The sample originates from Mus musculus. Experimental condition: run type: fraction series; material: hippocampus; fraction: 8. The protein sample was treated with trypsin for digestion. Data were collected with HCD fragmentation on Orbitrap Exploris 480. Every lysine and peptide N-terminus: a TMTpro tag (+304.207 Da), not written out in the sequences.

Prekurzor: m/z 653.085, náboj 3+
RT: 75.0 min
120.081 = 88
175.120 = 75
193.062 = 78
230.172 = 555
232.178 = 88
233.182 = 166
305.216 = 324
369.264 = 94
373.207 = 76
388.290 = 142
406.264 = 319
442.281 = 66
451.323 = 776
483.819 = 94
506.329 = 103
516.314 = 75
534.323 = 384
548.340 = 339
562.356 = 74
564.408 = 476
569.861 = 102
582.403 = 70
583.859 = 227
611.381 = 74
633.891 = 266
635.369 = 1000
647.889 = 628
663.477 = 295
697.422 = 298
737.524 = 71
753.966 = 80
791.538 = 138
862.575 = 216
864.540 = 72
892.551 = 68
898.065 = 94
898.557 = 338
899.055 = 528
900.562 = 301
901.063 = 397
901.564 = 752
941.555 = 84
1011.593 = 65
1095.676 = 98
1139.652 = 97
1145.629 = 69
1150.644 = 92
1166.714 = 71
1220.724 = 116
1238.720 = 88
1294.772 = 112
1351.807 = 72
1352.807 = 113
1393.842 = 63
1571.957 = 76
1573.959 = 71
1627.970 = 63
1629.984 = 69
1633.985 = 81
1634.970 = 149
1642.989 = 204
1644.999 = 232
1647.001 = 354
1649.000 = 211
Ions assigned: 451.323 = y1, 564.408 = y2, 663.477 = y3, 791.538 = y4, 862.575 = y5, 1220.724 = y8, 737.524 = b1, 369.264 = b1^2, 483.819 = b3^2, 1095.676 = b4, 548.340 = b4^2, 1166.714 = b5, 583.859 = b5^2, 1294.772 = b6, 647.889 = b6^2, 1393.842 = b7, 697.422 = b7^2, 753.966 = b8^2, 305.216 = tag ion
Best candidate: KTQEAQVLK (near certain)
Mods: only the fixed ones; Molecular formula: C69[13C]21H156N16[15N]6O24; Theoretical neutral mass: 1956.2189 Da; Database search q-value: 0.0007